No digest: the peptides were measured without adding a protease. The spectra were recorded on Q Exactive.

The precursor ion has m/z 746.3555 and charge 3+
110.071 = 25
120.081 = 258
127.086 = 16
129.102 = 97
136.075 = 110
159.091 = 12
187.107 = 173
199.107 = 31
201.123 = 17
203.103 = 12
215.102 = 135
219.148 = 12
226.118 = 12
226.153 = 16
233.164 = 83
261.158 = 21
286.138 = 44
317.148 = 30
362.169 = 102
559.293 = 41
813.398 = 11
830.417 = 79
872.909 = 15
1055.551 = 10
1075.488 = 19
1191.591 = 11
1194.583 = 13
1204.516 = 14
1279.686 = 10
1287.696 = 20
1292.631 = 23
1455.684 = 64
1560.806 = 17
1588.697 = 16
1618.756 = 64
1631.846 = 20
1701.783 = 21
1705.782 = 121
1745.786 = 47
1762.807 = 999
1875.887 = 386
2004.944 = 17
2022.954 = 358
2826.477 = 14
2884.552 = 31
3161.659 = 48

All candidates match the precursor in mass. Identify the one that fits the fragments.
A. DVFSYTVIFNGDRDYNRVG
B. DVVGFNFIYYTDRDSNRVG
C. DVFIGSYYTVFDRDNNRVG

DVFIGSYYTVFDRDNNRVG, candidate C. b and y ions with a match: 5 for A, 3 for B and 11 for C.

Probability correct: 99%
Annotated peaks: 120.081: imm F | 136.075: imm Y | 187.107: a2 | 201.123: int TV | 215.102: b2 | 233.164: int FI-28 | 261.158: int FI | 362.169: b3 | 559.293: y5 | 813.398: y7-17 | 830.417: y7 | 872.909: y15-18(2+) | 1075.488: y9-17 | 1191.591: y10 | 1455.684: y12 | 1618.756: y13 | 1705.782: y14 | 1745.786: y15-17 | 1762.807: y15 | 1875.887: y16 | 2004.944: y17-18 | 2022.954: y17